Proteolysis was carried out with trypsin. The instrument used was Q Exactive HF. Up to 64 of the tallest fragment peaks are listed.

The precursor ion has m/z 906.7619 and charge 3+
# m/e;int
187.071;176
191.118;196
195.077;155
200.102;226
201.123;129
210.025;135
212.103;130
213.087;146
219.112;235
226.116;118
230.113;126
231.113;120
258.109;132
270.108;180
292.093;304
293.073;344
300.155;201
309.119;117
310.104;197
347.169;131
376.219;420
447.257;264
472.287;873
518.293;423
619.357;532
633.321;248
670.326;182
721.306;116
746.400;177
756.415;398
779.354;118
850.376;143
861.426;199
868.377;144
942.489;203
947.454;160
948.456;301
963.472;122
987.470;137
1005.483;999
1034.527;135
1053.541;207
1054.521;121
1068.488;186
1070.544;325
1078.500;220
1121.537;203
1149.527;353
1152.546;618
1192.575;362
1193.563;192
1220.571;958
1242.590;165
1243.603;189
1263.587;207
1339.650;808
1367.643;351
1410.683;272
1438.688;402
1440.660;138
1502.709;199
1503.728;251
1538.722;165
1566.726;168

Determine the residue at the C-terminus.
K, that is, lysine.

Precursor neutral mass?
Evaluating 3 × (m/z − 1.00728) gives 2717.264 Da.

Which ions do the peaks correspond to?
[(1005.483, "y10"), (1220.571, "b11"), (1339.650, "a12"), (1152.546, "y11"), (518.293, "y5"), (376.219, "y3"), (1438.688, "b13"), (1192.575, "a11"), (1149.527, "b10"), (1367.643, "b12"), (948.456, "y9"), (1410.683, "a13"), (447.257, "y4"), (633.321, "y6"), (219.112, "internal AF"), (200.102, "internal AQ"), (1078.500, "b9"), (1263.587, "y12-17"), (1121.537, "a10"), (300.155, "b3"), (861.426, "y8"), (191.118, "internal AF-28"), (746.400, "y7"), (187.071, "b2"), (1566.726, "b14"), (947.454, "b8"), (987.470, "y10-18"), (258.109, "internal DAA"), (347.169, "internal FAQ"), (212.103, "internal TQ-18"), (230.113, "internal TQ")]

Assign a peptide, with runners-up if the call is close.
* GELAQYREMAAFAQFGSDLDAATQK (almost certain, 99%)